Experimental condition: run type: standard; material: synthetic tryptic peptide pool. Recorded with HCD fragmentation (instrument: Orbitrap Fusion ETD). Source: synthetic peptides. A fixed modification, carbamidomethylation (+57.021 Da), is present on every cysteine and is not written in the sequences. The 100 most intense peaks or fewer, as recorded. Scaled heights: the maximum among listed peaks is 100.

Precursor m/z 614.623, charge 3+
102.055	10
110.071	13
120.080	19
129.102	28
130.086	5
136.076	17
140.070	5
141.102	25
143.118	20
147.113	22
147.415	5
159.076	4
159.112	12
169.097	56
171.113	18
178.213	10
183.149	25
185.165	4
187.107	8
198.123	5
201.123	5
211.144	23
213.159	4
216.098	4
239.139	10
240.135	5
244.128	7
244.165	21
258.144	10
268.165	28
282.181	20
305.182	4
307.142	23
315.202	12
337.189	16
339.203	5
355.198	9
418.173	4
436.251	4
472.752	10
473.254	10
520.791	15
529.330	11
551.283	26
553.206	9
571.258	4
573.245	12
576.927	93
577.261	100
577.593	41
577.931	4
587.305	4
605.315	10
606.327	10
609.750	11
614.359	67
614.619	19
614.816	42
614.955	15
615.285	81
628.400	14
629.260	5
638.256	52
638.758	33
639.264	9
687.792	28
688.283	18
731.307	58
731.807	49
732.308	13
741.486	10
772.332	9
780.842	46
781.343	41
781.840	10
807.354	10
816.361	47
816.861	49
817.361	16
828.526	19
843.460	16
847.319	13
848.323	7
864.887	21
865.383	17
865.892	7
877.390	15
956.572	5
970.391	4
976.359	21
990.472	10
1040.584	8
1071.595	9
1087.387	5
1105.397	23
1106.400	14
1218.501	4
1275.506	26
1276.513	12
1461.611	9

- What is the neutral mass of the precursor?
  1840.847 Da; that is (m/z − 1.00728) times 3.

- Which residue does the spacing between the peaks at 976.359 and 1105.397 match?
  A residue mass of 129.043, that of glutamate (E), matches the observed gap of 129.038.

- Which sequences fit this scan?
  LPAVSVGLEECNHECK (prob. 99%)

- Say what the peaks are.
  - 102.055: E immonium
- 110.071: H immonium
- 129.102: y1-H2O
- 130.086: y1-NH3
- 141.102: internal PA-CO
- 143.118: internal AV-CO
- 147.113: y1
- 159.112: internal VS-CO
- 169.097: internal PA
- 171.113: internal AV
- 183.149: a2
- 187.107: internal VS
- 211.144: b2
- 240.135: internal AVS-H2O
- 244.128: internal SVG
- 258.144: internal AVS
- 268.165: internal PAV
- 282.181: b3
- 307.142: y2
- 355.198: internal PAVS
- 418.173: y3-H2O
- 553.206: y8^2+
- 573.245: y4
- 576.927: y15^3+
- 577.261: y15^3+ isotope
- 577.593: y15^3+ 2nd isotope
- 577.931: y15^3+ 3rd isotope
- 609.750: y9^2+
- 614.619: prec^3+
- 614.955: prec^3+ isotope
- 638.256: y10^2+
- 638.758: y10^2+ isotope
- 639.264: y10^2+ 2nd isotope
- 687.792: y11^2+
- 688.283: y11^2+ isotope
- 731.307: y12^2+
- 731.807: y12^2+ isotope
- 732.308: y12^2+ 2nd isotope
- 772.332: y13-NH3^2+
- 780.842: y13^2+
- 781.343: y13^2+ isotope
- 781.840: y13^2+ 2nd isotope
- 807.354: y14-H2O^2+
- 816.361: y14^2+
- 816.861: y14^2+ isotope
- 817.361: y14^2+ 2nd isotope
- 847.319: y6
- 848.323: y6 isotope
- 864.887: y15^2+
- 865.383: y15^2+ isotope
- 865.892: y15^2+ 2nd isotope
- 976.359: y7
- 1087.387: y8-H2O
- 1105.397: y8
- 1106.400: y8 isotope
- 1275.506: y10
- 1276.513: y10 isotope
- 1461.611: y12